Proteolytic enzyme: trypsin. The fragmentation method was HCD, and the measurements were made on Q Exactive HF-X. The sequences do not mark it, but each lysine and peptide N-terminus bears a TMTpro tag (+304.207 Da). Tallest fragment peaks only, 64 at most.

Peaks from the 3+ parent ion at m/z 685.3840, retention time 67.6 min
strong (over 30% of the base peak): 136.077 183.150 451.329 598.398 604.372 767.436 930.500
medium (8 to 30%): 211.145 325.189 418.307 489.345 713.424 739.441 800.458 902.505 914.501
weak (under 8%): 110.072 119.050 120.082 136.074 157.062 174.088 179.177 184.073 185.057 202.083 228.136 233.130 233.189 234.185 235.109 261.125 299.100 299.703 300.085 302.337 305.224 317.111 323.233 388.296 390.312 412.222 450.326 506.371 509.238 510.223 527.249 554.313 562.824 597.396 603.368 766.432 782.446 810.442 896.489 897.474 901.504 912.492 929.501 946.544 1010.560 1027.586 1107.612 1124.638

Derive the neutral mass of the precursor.
2053.130 Da. Working: subtract the proton mass 1.00728 from the m/z, then multiply by 3.

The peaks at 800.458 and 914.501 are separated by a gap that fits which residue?
The two peaks differ by 114.043; this matches asparagine (N), residue mass 114.043.

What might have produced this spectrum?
{"LADYYPINSDFK": 0.99}

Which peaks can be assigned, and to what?
- imm(F), 120.082
- imm(Y), 136.077
- NS-CO internal, 174.088
- PI-CO internal, 183.150
- NS-H2O internal, 184.073
- NS internal, 202.083
- PI internal, 211.145
- IN internal, 228.136
- YP-CO internal, 233.130
- YP internal, 261.125
- NSD-H2O internal, 299.100
- y2(2+), 299.703
- NSD internal, 317.111
- PIN internal, 325.189
- a1, 390.312
- PINS internal, 412.222
- b1, 418.307
- y1, 451.329
- b2, 489.345
- PINSD internal, 527.249
- y7-NH3(2+), 554.313
- y7(2+), 562.824
- y2, 598.398
- b3, 604.372
- y3, 713.424
- a4, 739.441
- b4, 767.436
- y4-H2O, 782.446
- y4, 800.458
- y5-H2O, 896.489
- y5-NH3, 897.474
- a5, 902.505
- b5-H2O, 912.492
- y5, 914.501
- b5, 930.500
- y6-NH3, 1010.560
- y6, 1027.586
- y7-NH3, 1107.612
- y7, 1124.638

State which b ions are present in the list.
b1, b2, b3, b4 and b5.

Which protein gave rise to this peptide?
Electrogenic sodium bicarbonate cotransporter 1 (Slc4a4, O88343), residues 607 to 618.

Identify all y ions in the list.
y1, y2, y3, y4, y5, y6 and y7.